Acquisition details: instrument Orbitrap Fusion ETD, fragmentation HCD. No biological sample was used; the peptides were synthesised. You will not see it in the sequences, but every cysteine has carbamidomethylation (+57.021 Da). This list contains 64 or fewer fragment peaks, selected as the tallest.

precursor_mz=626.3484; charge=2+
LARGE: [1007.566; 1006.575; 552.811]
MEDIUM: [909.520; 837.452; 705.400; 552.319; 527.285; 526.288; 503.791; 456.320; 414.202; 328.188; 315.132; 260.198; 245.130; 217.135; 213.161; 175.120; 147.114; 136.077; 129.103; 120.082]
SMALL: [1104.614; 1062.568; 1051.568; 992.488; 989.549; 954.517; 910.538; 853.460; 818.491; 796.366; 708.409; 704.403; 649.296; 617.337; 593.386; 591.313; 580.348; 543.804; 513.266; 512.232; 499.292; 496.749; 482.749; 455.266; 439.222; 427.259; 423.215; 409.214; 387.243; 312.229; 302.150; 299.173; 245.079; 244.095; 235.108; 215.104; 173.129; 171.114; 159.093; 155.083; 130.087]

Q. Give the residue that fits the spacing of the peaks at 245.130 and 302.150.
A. Subtraction gives 57.020, which matches the residue mass of glycine (G) (57.021).

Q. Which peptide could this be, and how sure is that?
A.
* FPGIEDHPVLK [0.90]

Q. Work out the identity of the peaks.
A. 120.08 imm. F, 129.10 y1-H2O, 130.09 y1-NH3, 147.11 y1, 155.08 internal-PG, 171.11 internal-GI, 213.16 internal-VL, 217.14 a2, 245.08 internal-ED, 245.13 b2, 260.20 y2, 302.15 b3, 456.32 y4, 496.75 b9++, 512.23 internal-PGIED, 543.80 y10-H2O++, 552.81 y10++, 593.39 y5, 617.34 precursor-H2O++, 649.30 internal-PGIEDH, 708.41 y6, 796.37 b7, 837.45 y7, 989.55 y9-H2O, 992.49 b9, 1007.57 y9, 1104.61 y10